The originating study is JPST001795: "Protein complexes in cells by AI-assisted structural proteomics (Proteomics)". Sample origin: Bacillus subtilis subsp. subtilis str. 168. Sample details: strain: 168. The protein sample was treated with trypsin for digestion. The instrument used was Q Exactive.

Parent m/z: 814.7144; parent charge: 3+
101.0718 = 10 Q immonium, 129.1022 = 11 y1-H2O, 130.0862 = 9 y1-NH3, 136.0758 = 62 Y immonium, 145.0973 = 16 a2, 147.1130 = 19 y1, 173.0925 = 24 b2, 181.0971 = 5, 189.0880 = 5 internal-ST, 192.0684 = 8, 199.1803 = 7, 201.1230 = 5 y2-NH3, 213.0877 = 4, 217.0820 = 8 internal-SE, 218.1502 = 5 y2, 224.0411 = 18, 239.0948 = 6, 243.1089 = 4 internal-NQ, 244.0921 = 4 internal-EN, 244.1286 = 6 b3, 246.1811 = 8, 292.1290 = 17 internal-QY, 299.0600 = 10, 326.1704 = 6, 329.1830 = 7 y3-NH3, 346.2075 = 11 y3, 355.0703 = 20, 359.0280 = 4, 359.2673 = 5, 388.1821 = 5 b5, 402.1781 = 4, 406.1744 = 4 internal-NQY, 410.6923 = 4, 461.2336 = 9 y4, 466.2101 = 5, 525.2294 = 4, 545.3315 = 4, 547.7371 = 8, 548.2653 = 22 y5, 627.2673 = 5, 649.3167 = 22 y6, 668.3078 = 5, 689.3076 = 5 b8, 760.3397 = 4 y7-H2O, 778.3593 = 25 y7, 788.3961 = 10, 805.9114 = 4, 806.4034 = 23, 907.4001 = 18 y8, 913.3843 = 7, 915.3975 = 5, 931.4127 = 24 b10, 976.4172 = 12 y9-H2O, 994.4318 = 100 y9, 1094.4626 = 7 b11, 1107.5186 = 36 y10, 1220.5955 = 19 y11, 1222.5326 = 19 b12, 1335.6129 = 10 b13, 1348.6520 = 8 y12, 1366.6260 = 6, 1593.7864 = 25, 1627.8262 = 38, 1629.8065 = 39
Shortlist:
  TAAGSTAENQYQLISEETSDQAK (firm, 99%)
PTMs: none
Monoisotopic mass: 2441.1194 Da
Error: +0.8 ppm
Bonds covered: 17 of 22
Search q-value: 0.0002
Precursor neutral mass: 2441.121 Da
Residues the ladder does not order: T1-A2, G4-S5, T6-E8, N9-Q10